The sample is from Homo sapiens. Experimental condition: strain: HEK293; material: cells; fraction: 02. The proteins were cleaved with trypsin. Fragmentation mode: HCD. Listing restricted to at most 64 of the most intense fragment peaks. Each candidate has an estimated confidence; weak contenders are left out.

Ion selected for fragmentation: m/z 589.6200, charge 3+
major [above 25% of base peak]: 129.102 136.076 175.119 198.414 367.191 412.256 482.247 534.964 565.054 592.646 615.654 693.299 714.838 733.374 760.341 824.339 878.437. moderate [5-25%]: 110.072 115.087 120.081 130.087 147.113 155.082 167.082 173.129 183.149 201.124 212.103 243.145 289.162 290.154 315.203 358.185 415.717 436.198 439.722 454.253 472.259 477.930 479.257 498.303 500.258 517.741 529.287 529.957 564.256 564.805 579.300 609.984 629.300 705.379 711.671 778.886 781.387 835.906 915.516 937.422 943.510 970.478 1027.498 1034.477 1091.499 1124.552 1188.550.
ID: RGGPGGPPGPLMEQM(+15.99)GGR, 0.99
Modifications: oxidation on M15
Precursor mass error: +1.7 ppm
Protein's organism: Homo sapiens
Observed mass: 1765.838 Da
Ions assigned: 482.25 [b_6] | 733.37 [b_9] | 824.34 [y_7] | 693.30 [y_6] | 760.34 [y_7-CH4SO] | 367.19 [b_9++] | 175.12 [y_1] | 415.72 [b_10++] | 629.30 [y_6-CH4SO] | 1124.55 [y_11-CH4SO] | 212.10 [int GGP] | 970.48 [y_9-CH4SO] | 290.15 [b_7++] | 943.51 [b_11] | 1188.55 [y_11] | 915.52 [a_11] | 472.26 [b_11++] | 517.74 [y_9++] | 454.25 [a_6] | 705.38 [a_9] | 1091.50 [y_10] | 1034.48 [y_9] | 937.42 [y_8] | 500.26 [y_5-CH4SO] | 579.30 [b_7] | 436.20 [y_4] | 358.19 [b_9-H2O++] | 564.26 [y_5] | 1027.50 [y_10-CH4SO] | 289.16 [y_3]